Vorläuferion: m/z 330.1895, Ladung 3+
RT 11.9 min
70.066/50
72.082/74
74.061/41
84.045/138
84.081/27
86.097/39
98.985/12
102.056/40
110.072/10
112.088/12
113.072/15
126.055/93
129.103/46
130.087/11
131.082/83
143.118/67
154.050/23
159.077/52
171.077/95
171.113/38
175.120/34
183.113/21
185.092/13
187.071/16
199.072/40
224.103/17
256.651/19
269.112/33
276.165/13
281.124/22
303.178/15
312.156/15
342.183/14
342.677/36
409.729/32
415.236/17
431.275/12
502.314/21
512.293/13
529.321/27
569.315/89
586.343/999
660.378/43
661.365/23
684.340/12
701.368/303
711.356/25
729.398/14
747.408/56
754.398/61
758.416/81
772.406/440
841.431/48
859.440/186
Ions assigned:
mz,ion
175.12,y1 +R
303.18,y3 +GA
431.28,y4 +K
502.31,y5 +A
660.38,y7 +GT
747.41,y8 +S
409.73,y9++ +A
171.11,b2 +AV
729.40,y8-H2O
143.12,a2
72.08,immonium V
74.06,immonium T
84.08,immonium K-NH3
112.09,immonium R-NH3
Peptide candidates:
  AVASGTAKGAR (fairly high, 90%)
Modified residues: none | Monoisotopic mass: 987.5461 Da | Precursor mass error: +0.5 ppm | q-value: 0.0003 | Protein: Phosphatidylinositol 4-kinase beta (PI4KB, Q9UBF8) | Species: Homo sapiens | Residues whose order the peaks leave open: A1-V2, G5-T6, G9-A10

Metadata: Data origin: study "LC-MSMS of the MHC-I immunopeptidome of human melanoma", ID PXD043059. The origin of the sample is Homo sapiens. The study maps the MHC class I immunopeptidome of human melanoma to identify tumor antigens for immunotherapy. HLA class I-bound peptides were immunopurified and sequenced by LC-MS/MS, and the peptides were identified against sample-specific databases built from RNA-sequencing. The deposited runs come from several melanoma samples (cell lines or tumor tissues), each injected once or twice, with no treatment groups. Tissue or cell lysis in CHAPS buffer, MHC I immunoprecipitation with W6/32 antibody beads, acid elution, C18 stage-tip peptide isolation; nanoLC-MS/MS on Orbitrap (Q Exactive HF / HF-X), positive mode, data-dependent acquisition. Recorded for this sample: extract: MHC class I immunoprecipitated peptides. Was there a digestion step? No, the peptides were measured without protease treatment.